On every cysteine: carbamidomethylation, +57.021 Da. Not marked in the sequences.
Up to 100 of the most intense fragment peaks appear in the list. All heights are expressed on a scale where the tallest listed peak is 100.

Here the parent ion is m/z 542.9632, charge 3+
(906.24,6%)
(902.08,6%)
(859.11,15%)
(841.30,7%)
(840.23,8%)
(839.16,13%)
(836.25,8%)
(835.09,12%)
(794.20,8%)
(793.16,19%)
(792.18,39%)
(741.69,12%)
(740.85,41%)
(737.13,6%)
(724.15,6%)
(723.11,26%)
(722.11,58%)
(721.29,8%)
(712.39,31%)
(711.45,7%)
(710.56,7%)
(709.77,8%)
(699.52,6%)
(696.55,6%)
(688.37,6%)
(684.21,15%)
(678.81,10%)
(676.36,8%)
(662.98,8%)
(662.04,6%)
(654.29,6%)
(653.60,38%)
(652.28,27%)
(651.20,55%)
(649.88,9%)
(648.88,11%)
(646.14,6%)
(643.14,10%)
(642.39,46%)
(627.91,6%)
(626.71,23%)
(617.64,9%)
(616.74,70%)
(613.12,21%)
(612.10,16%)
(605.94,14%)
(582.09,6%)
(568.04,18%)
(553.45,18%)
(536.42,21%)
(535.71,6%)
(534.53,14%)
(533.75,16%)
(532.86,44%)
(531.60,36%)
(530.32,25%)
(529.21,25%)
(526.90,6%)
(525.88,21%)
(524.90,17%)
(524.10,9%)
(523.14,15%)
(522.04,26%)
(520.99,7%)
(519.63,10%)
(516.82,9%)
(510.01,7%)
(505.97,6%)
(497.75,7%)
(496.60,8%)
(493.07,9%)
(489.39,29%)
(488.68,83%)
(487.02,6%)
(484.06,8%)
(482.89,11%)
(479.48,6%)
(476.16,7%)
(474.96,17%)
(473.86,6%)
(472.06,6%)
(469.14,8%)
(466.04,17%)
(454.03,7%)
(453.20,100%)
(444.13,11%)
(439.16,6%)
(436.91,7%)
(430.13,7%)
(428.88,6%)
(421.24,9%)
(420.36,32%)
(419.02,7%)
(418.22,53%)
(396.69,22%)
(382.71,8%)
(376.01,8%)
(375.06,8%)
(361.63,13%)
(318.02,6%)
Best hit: IHLADLELAEFDIK (confidence 99%)
Molecular formula: C75H119N17O23; Calculated mass: 1625.8665 Da
Fragment annotation:
- y3+, 375.06
- y4+, 522.04
- y5+, 651.20
- y6+, 722.11
- y7++, 418.22
- y8++, 482.89
- b7+, 792.18
- b7++, 396.69
- b8++, 453.20
- b9++, 488.68
- b11++, 626.71
- b12++, 684.21
- b13++, 740.85
- y5+ isotope, 652.28
- y6+ isotope, 723.11
- b7+ isotope, 793.16

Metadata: The digest was prepared with trypsin. Tandem mass spectra were obtained by CID. The fragment scans are low resolution (about ±0.5 m/z).